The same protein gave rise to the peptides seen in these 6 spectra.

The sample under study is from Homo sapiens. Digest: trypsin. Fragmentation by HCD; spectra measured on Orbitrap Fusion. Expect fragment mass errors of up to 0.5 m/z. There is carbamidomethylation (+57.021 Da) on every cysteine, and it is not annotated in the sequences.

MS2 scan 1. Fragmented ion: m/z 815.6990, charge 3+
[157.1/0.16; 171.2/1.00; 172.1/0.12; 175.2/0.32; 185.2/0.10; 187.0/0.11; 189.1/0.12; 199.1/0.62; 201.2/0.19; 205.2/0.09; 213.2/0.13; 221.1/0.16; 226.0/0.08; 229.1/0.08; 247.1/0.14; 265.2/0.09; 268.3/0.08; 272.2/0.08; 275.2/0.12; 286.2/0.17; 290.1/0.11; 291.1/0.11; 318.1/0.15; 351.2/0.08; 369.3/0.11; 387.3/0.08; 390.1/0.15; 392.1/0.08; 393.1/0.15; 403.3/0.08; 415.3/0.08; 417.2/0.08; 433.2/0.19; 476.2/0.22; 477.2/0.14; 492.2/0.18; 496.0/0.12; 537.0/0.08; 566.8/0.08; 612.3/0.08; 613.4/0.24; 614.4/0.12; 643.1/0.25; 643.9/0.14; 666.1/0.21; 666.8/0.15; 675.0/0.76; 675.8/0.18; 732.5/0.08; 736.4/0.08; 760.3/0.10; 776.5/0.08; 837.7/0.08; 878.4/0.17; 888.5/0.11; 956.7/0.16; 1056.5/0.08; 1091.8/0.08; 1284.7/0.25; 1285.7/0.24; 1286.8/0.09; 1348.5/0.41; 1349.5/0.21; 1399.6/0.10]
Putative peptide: VVSTFGVEYDPDTM[+15.9949]QFHWDR (prob. 99%)
Fragment matches:
[157.1/0.16 y1-H2O; 171.2/1.00 a2; 172.1/0.12 n/a; 175.2/0.32 y1; 185.2/0.10 n/a; 187.0/0.11 n/a; 189.1/0.12 n/a; 199.1/0.62 b2; 201.2/0.19 n/a; 205.2/0.09 n/a; 213.2/0.13 n/a; 221.1/0.16 n/a; 226.0/0.08 n/a; 229.1/0.08 n/a; 247.1/0.14 n/a; 265.2/0.09 n/a; 268.3/0.08 n/a; 272.2/0.08 y2-H2O; 275.2/0.12 n/a; 286.2/0.17 b3; 290.1/0.11 y2; 291.1/0.11 n/a; 318.1/0.15 n/a; 351.2/0.08 n/a; 369.3/0.11 b4-H2O; 387.3/0.08 b4; 390.1/0.15 n/a; 392.1/0.08 n/a; 393.1/0.15 n/a; 403.3/0.08 n/a; 415.3/0.08 n/a; 417.2/0.08 n/a; 433.2/0.19 n/a; 476.2/0.22 y3; 477.2/0.14 n/a; 492.2/0.18 n/a; 496.0/0.12 n/a; 537.0/0.08 n/a; 566.8/0.08 n/a; 612.3/0.08 n/a; 613.4/0.24 y4; 614.4/0.12 y4 13C; 643.1/0.25 n/a; 643.9/0.14 n/a; 666.1/0.21 n/a; 666.8/0.15 n/a; 675.0/0.76 y10(2+); 675.8/0.18 n/a; 732.5/0.08 y11(2+); 736.4/0.08 n/a; 760.3/0.10 y5; 776.5/0.08 n/a; 837.7/0.08 n/a; 878.4/0.17 y13(2+); 888.5/0.11 y6; 956.7/0.16 y15(2+); 1056.5/0.08 n/a; 1091.8/0.08 n/a; 1284.7/0.25 n/a; 1285.7/0.24 n/a; 1286.8/0.09 n/a; 1348.5/0.41 y10; 1349.5/0.21 y10 13C; 1399.6/0.10 n/a]

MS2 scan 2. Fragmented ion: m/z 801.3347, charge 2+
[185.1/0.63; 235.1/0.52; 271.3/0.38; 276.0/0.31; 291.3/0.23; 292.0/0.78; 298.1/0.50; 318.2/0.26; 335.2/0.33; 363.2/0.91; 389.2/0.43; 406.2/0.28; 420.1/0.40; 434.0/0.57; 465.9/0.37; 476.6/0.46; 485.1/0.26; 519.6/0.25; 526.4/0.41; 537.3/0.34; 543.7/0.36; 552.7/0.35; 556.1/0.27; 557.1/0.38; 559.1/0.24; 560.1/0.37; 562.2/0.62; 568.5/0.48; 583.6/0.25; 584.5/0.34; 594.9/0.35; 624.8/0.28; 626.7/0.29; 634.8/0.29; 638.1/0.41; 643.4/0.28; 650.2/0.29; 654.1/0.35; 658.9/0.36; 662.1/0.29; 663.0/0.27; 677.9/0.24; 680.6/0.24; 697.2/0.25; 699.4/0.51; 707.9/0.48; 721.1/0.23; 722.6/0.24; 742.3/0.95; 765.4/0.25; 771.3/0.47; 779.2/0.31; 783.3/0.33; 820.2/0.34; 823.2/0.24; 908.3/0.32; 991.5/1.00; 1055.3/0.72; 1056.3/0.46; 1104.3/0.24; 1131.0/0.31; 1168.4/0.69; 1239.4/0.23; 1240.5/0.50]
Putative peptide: GAYAAIM[+15.9949]EEDDEGSK (prob. 99%)
Fragment matches:
[185.1/0.63 n/a; 235.1/0.52 n/a; 271.3/0.38 n/a; 276.0/0.31 n/a; 291.3/0.23 y3; 292.0/0.78 b3; 298.1/0.50 n/a; 318.2/0.26 n/a; 335.2/0.33 a4; 363.2/0.91 b4; 389.2/0.43 n/a; 406.2/0.28 a5; 420.1/0.40 y4; 434.0/0.57 n/a; 465.9/0.37 n/a; 476.6/0.46 n/a; 485.1/0.26 n/a; 519.6/0.25 n/a; 526.4/0.41 n/a; 537.3/0.34 n/a; 543.7/0.36 n/a; 552.7/0.35 n/a; 556.1/0.27 n/a; 557.1/0.38 n/a; 559.1/0.24 n/a; 560.1/0.37 n/a; 562.2/0.62 n/a; 568.5/0.48 n/a; 583.6/0.25 n/a; 584.5/0.34 n/a; 594.9/0.35 n/a; 624.8/0.28 n/a; 626.7/0.29 n/a; 634.8/0.29 n/a; 638.1/0.41 n/a; 643.4/0.28 n/a; 650.2/0.29 y6; 654.1/0.35 n/a; 658.9/0.36 n/a; 662.1/0.29 n/a; 663.0/0.27 n/a; 677.9/0.24 n/a; 680.6/0.24 n/a; 697.2/0.25 n/a; 699.4/0.51 n/a; 707.9/0.48 n/a; 721.1/0.23 n/a; 722.6/0.24 n/a; 742.3/0.95 n/a; 765.4/0.25 n/a; 771.3/0.47 n/a; 779.2/0.31 y7; 783.3/0.33 n/a; 820.2/0.34 n/a; 823.2/0.24 b8; 908.3/0.32 y8; 991.5/1.00 n/a; 1055.3/0.72 y9; 1056.3/0.46 y9 13C; 1104.3/0.24 n/a; 1131.0/0.31 n/a; 1168.4/0.69 y10; 1239.4/0.23 y11; 1240.5/0.50 n/a]

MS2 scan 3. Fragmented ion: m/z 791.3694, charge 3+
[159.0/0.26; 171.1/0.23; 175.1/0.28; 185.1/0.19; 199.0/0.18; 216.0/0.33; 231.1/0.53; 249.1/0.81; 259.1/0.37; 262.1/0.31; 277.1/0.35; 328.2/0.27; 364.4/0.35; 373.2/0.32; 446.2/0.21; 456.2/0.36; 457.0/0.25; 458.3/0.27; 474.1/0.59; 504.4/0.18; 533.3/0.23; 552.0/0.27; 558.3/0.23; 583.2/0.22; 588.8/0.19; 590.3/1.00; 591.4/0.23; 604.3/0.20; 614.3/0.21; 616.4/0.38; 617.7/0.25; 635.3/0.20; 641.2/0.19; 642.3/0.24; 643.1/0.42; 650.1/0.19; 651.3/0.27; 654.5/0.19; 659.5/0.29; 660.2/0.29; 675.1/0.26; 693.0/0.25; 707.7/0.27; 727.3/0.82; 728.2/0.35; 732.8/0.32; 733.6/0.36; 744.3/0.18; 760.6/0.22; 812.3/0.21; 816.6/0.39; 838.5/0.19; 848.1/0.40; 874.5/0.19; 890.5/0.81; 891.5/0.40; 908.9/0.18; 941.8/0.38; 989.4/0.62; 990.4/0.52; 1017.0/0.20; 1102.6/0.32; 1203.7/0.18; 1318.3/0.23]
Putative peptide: EFNTWTEM[+15.9949]NTIVYHGSLASR (prob. 99%)
Fragment matches:
[159.0/0.26 imm W; 171.1/0.23 n/a; 175.1/0.28 y1; 185.1/0.19 n/a; 199.0/0.18 n/a; 216.0/0.33 n/a; 231.1/0.53 n/a; 249.1/0.81 a2; 259.1/0.37 b2-H2O; 262.1/0.31 y2; 277.1/0.35 b2; 328.2/0.27 n/a; 364.4/0.35 y7(2+); 373.2/0.32 b3-H2O; 446.2/0.21 y4; 456.2/0.36 n/a; 457.0/0.25 n/a; 458.3/0.27 n/a; 474.1/0.59 b4-H2O; 504.4/0.18 n/a; 533.3/0.23 y5; 552.0/0.27 y10(2+); 558.3/0.23 n/a; 583.2/0.22 n/a; 588.8/0.19 n/a; 590.3/1.00 y6; 591.4/0.23 y6 13C; 604.3/0.20 n/a; 614.3/0.21 n/a; 616.4/0.38 n/a; 617.7/0.25 n/a; 635.3/0.20 n/a; 641.2/0.19 n/a; 642.3/0.24 n/a; 643.1/0.42 n/a; 650.1/0.19 n/a; 651.3/0.27 n/a; 654.5/0.19 n/a; 659.5/0.29 y12(2+); 660.2/0.29 n/a; 675.1/0.26 n/a; 693.0/0.25 n/a; 707.7/0.27 n/a; 727.3/0.82 y7; 728.2/0.35 y7 13C; 732.8/0.32 y13(2+); 733.6/0.36 n/a; 744.3/0.18 n/a; 760.6/0.22 n/a; 812.3/0.21 n/a; 816.6/0.39 n/a; 838.5/0.19 n/a; 848.1/0.40 y15(2+); 874.5/0.19 n/a; 890.5/0.81 y8; 891.5/0.40 y8 13C; 908.9/0.18 n/a; 941.8/0.38 n/a; 989.4/0.62 y9; 990.4/0.52 n/a; 1017.0/0.20 n/a; 1102.6/0.32 y10; 1203.7/0.18 y11; 1318.3/0.23 n/a]

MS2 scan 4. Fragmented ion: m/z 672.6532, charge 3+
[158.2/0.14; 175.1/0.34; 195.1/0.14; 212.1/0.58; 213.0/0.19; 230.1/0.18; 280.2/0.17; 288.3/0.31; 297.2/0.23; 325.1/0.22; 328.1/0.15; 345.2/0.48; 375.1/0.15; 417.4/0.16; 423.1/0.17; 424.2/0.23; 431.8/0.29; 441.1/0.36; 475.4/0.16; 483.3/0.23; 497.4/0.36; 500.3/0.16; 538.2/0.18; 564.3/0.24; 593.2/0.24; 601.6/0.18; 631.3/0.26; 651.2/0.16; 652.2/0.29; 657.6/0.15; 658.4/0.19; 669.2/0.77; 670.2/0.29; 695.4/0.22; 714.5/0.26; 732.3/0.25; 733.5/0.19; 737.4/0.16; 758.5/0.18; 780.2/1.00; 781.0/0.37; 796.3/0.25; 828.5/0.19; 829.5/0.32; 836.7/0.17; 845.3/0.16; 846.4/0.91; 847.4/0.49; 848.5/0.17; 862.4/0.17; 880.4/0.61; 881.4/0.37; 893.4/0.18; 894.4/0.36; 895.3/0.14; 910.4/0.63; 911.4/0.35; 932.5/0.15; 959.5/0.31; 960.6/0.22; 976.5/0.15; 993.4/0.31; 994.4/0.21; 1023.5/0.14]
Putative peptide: GAGHTNMPNLLNTMM[+15.9949]ELR (prob. 90%); else GAGHTNMPNLLNTM[+15.9949]MELR (prob. 10%)
Fragment matches (first sequence):
[158.2/0.14 a3 or y1-NH3; 175.1/0.34 y1; 195.1/0.14 n/a; 212.1/0.58 n/a; 213.0/0.19 n/a; 230.1/0.18 n/a; 280.2/0.17 n/a; 288.3/0.31 y2; 297.2/0.23 n/a; 325.1/0.22 n/a; 328.1/0.15 n/a; 345.2/0.48 n/a; 375.1/0.15 n/a; 417.4/0.16 y3; 423.1/0.17 n/a; 424.2/0.23 b5; 431.8/0.29 b9-H2O(2+); 441.1/0.36 b9(2+); 475.4/0.16 n/a; 483.3/0.23 n/a; 497.4/0.36 b10(2+); 500.3/0.16 n/a; 538.2/0.18 b6; 564.3/0.24 y4; 593.2/0.24 n/a; 601.6/0.18 n/a; 631.3/0.26 n/a; 651.2/0.16 b7-H2O; 652.2/0.29 b7-NH3 or b13-H2O(2+); 657.6/0.15 n/a; 658.4/0.19 n/a; 669.2/0.77 b7; 670.2/0.29 b7 13C; 695.4/0.22 y5; 714.5/0.26 n/a; 732.3/0.25 n/a; 733.5/0.19 n/a; 737.4/0.16 n/a; 758.5/0.18 n/a; 780.2/1.00 n/a; 781.0/0.37 n/a; 796.3/0.25 y6; 828.5/0.19 n/a; 829.5/0.32 n/a; 836.7/0.17 n/a; 845.3/0.16 n/a; 846.4/0.91 n/a; 847.4/0.49 n/a; 848.5/0.17 n/a; 862.4/0.17 n/a; 880.4/0.61 b9; 881.4/0.37 b9 13C; 893.4/0.18 y7-NH3; 894.4/0.36 n/a; 895.3/0.14 n/a; 910.4/0.63 y7; 911.4/0.35 y7 13C; 932.5/0.15 n/a; 959.5/0.31 n/a; 960.6/0.22 n/a; 976.5/0.15 n/a; 993.4/0.31 b10; 994.4/0.21 b10 13C; 1023.5/0.14 y8]

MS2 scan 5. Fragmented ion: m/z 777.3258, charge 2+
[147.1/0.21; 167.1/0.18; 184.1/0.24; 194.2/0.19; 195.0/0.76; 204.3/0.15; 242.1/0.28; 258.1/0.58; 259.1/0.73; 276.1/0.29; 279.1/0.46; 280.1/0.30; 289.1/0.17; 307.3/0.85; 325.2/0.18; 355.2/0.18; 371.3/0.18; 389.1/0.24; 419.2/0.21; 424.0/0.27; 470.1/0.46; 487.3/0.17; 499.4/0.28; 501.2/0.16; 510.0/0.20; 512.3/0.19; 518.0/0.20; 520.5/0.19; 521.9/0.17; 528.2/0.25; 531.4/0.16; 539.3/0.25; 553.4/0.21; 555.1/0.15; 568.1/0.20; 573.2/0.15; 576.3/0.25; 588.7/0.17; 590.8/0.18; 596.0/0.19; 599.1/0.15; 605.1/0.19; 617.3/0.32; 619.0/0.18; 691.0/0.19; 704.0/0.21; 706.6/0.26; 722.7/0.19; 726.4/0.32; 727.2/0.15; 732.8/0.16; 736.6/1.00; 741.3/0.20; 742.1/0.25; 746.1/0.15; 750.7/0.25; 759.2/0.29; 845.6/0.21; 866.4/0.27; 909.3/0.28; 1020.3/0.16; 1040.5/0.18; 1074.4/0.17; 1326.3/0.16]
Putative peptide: QM[+15.9949]IQQYEM[+15.9949]YCK (prob. 99%)
Fragment matches:
[147.1/0.21 y1; 167.1/0.18 n/a; 184.1/0.24 n/a; 194.2/0.19 n/a; 195.0/0.76 n/a; 204.3/0.15 n/a; 242.1/0.28 n/a; 258.1/0.58 b2-H2O; 259.1/0.73 b2-NH3; 276.1/0.29 b2; 279.1/0.46 n/a; 280.1/0.30 n/a; 289.1/0.17 y2-H2O; 307.3/0.85 y2; 325.2/0.18 n/a; 355.2/0.18 n/a; 371.3/0.18 n/a; 389.1/0.24 b3; 419.2/0.21 n/a; 424.0/0.27 n/a; 470.1/0.46 y3; 487.3/0.17 n/a; 499.4/0.28 b4-H2O; 501.2/0.16 n/a; 510.0/0.20 n/a; 512.3/0.19 n/a; 518.0/0.20 n/a; 520.5/0.19 n/a; 521.9/0.17 n/a; 528.2/0.25 n/a; 531.4/0.16 n/a; 539.3/0.25 n/a; 553.4/0.21 n/a; 555.1/0.15 n/a; 568.1/0.20 n/a; 573.2/0.15 n/a; 576.3/0.25 n/a; 588.7/0.17 n/a; 590.8/0.18 n/a; 596.0/0.19 n/a; 599.1/0.15 y4-H2O; 605.1/0.19 n/a; 617.3/0.32 y4; 619.0/0.18 n/a; 691.0/0.19 n/a; 704.0/0.21 n/a; 706.6/0.26 n/a; 722.7/0.19 n/a; 726.4/0.32 n/a; 727.2/0.15 n/a; 732.8/0.16 n/a; 736.6/1.00 n/a; 741.3/0.20 n/a; 742.1/0.25 n/a; 746.1/0.15 y5; 750.7/0.25 n/a; 759.2/0.29 n/a; 845.6/0.21 n/a; 866.4/0.27 n/a; 909.3/0.28 y6; 1020.3/0.16 n/a; 1040.5/0.18 n/a; 1074.4/0.17 n/a; 1326.3/0.16 n/a]

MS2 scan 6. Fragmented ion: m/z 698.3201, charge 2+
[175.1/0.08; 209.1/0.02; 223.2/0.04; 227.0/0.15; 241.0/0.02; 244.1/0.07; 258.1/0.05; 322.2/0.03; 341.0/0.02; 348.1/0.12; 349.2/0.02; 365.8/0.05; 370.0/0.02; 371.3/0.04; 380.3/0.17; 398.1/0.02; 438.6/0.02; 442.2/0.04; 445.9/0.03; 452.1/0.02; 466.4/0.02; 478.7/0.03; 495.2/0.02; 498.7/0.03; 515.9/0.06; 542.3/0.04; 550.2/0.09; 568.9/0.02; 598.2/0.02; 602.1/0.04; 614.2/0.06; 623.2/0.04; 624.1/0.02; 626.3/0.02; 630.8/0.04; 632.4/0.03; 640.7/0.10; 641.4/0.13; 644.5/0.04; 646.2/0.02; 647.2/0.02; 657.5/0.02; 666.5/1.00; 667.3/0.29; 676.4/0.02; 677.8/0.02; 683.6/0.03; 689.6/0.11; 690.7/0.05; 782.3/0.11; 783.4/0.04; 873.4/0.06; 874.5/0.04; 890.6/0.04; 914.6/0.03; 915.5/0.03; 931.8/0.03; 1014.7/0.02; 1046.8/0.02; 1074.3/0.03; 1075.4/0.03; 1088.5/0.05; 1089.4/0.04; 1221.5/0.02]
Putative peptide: SRPTPQDYEM[+15.9949]R (prob. 99%)
Fragment matches:
[175.1/0.08 y1; 209.1/0.02 n/a; 223.2/0.04 n/a; 227.0/0.15 b2-NH3; 241.0/0.02 n/a; 244.1/0.07 b2; 258.1/0.05 n/a; 322.2/0.03 y2; 341.0/0.02 b3; 348.1/0.12 n/a; 349.2/0.02 n/a; 365.8/0.05 n/a; 370.0/0.02 n/a; 371.3/0.04 n/a; 380.3/0.17 n/a; 398.1/0.02 n/a; 438.6/0.02 n/a; 442.2/0.04 b4; 445.9/0.03 n/a; 452.1/0.02 n/a; 466.4/0.02 n/a; 478.7/0.03 n/a; 495.2/0.02 n/a; 498.7/0.03 n/a; 515.9/0.06 n/a; 542.3/0.04 n/a; 550.2/0.09 n/a; 568.9/0.02 n/a; 598.2/0.02 n/a; 602.1/0.04 n/a; 614.2/0.06 y4; 623.2/0.04 n/a; 624.1/0.02 n/a; 626.3/0.02 n/a; 630.8/0.04 n/a; 632.4/0.03 n/a; 640.7/0.10 n/a; 641.4/0.13 n/a; 644.5/0.04 n/a; 646.2/0.02 n/a; 647.2/0.02 n/a; 657.5/0.02 n/a; 666.5/1.00 n/a; 667.3/0.29 b6; 676.4/0.02 n/a; 677.8/0.02 n/a; 683.6/0.03 n/a; 689.6/0.11 n/a; 690.7/0.05 n/a; 782.3/0.11 b7; 783.4/0.04 b7 13C; 873.4/0.06 n/a; 874.5/0.04 n/a; 890.6/0.04 n/a; 914.6/0.03 n/a; 915.5/0.03 n/a; 931.8/0.03 n/a; 1014.7/0.02 n/a; 1046.8/0.02 n/a; 1074.3/0.03 n/a; 1075.4/0.03 n/a; 1088.5/0.05 n/a; 1089.4/0.04 n/a; 1221.5/0.02 b10]

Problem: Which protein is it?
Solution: Chromodomain-helicase-DNA-binding protein 8 (CHD8, Q9HCK8).